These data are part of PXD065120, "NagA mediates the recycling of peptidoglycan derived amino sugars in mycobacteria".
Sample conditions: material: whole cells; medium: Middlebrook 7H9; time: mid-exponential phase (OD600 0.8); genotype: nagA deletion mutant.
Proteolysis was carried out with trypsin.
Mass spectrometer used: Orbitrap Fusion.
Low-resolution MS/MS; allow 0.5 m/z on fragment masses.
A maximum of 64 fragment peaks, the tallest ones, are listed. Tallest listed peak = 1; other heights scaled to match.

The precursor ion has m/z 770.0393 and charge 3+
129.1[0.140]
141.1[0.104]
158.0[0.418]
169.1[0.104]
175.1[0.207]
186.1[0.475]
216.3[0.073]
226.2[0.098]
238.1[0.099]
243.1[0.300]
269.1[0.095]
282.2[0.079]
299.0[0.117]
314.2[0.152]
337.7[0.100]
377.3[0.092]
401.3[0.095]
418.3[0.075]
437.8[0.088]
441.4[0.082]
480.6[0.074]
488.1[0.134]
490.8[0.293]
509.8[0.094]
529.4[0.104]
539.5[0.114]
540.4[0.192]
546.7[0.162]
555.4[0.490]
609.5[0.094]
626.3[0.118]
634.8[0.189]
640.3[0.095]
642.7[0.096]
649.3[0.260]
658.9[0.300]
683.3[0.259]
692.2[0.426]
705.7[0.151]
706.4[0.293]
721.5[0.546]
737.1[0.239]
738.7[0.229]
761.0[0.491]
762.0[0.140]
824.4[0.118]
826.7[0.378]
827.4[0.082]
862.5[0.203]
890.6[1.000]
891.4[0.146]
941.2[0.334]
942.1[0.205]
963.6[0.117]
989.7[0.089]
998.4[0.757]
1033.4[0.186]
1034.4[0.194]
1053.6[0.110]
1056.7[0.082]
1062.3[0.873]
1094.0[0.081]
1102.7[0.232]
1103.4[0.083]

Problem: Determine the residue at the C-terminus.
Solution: The residue is arginine (R).

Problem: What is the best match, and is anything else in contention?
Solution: NAGANTGANQGQDEPAEGPVVRR (99%)

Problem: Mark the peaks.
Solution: 158.0 = a2; 169.1 = b2-17; 175.1 = y1; 186.1 = b2; 243.1 = b3; 314.2 = b4 or y2-17; 490.8 = y9^2; 529.4 = y4; 555.4 = y10^2; 626.3 = y5; 640.3 = b8-17; 683.3 = y6; 705.7 = y13^2; 826.7 = y15^2; 890.6 = y17^2 or b19^2; 941.2 = y18^2; 963.6 = y9-17; 998.4 = y19^2; 1033.4 = y20^2; 1062.3 = y21^2

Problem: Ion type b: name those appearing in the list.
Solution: b2 and b3.

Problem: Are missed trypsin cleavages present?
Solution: The number of missed sites is 1: after R22.

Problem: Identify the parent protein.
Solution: N-acetylglutamate synthase (MSMEI_2625, I7FK15), residues 2 to 24.